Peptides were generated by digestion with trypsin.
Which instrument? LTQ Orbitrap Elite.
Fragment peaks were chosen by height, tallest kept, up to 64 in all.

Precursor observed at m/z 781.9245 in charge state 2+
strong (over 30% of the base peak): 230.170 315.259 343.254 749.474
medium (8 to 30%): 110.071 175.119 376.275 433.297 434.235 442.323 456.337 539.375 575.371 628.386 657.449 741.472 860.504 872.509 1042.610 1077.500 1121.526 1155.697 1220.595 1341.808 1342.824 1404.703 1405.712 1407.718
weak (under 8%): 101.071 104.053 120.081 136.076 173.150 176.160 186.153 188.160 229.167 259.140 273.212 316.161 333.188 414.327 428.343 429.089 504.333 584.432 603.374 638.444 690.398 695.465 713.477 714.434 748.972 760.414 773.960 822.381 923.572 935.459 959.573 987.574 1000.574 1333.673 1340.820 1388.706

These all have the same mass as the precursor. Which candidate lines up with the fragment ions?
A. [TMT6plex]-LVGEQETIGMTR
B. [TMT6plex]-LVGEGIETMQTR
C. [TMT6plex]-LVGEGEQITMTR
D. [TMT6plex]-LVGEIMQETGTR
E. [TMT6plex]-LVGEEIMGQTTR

Candidate D: [TMT6plex]-LVGEIMQETGTR. The counts of b and y ions that match are 8 for A, 8 for B, 8 for C, 13 for D and 8 for E.

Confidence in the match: high
Ion assignments: 175.12 = y1+ | 333.19 = y3+ | 434.24 = y4+ | 822.38 = y7+ | 935.46 = y8+ | 1121.53 = y10+ | 1220.60 = y11+ | 343.25 = b1+ | 442.32 = b2+ | 628.39 = b4+ | 741.47 = b5+ | 872.51 = b6+ | 1000.57 = b7+ | 259.14 = y2-NH3+ | 316.16 = y3-NH3+ | 315.26 = a1+ | 414.33 = a2+ | 713.48 = a5+ | 101.07 = imm. Q | 104.05 = imm. M | 230.17 = intact tag